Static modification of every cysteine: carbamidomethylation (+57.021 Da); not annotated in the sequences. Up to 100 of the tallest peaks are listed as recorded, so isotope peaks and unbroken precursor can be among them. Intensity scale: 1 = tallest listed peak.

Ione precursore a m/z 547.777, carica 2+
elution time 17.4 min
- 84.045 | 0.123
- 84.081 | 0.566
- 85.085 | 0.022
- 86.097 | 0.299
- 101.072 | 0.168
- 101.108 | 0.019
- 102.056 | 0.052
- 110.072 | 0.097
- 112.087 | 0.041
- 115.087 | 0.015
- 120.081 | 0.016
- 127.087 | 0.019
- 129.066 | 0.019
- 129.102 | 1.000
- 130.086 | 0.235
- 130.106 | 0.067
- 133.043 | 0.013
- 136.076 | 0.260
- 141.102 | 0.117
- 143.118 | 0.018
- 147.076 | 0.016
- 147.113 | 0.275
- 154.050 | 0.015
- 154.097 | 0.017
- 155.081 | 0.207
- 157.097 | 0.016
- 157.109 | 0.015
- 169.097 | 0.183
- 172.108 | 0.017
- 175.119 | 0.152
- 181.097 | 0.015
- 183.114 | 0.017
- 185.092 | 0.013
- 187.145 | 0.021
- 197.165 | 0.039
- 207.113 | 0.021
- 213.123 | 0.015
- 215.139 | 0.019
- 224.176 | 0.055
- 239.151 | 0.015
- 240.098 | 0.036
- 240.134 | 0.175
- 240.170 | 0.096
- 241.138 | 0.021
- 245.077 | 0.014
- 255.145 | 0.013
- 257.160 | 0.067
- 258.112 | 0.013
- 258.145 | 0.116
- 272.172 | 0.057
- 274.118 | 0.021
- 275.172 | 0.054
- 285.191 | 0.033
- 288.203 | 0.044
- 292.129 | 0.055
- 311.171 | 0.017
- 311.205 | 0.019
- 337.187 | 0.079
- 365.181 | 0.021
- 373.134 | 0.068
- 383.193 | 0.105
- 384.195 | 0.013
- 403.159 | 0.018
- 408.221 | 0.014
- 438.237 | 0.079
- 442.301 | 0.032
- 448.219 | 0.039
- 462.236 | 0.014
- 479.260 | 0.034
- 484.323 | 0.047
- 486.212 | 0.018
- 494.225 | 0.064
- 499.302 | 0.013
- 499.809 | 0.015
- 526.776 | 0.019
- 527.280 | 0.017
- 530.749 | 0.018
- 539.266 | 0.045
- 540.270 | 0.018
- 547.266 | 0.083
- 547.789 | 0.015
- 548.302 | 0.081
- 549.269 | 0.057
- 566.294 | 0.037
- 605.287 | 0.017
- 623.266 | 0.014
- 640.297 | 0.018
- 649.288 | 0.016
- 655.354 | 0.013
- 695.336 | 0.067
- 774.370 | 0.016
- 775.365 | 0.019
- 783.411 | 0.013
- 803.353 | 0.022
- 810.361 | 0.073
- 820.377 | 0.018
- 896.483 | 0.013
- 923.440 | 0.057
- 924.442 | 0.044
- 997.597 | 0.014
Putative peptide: (+43.01)-KLDEQYQK [99%]
Calculated monoisotopic mass: 1093.5404 Da | Bond coverage: 7 of 7 | Measured neutral mass: 1093.539 Da | Order taken from the database: none
Peak labels:
129.102  y1-H2O
84.081  Imm-K-NH3
86.097  Imm-L/I
147.113  y1
136.076  Imm-Y
130.086  y1-NH3
101.072  Imm-Q
84.045  Imm-E-H2O
258.145  y2-NH3
383.193  b3-NH3
438.237  y3
810.361  y6
373.134  DEQ internal
695.336  y5
130.106  y1-H2O iso1
257.160  y2-H2O
923.440  y7
275.172  y2
102.056  Imm-E
539.266  parent-NH3++
924.442  y7 iso1
566.294  y4
285.191  b2
803.353  b6-NH3
85.085  Imm-K-NH3 iso1
101.108  Imm-K
640.297  b5-NH3
820.377  b6
172.108  b1
384.195  b3-NH3 iso1

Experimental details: The sample was prepared from Homo sapiens. Sample details: material: lung tissue; clinical group: lung squamous cell carcinoma tumor; method: label-free LC-MS/MS, Q Exactive, basic reversed-phase fractionation; fraction: bRPLC fraction 03. The sample was digested using trypsin. Fragmented using HCD.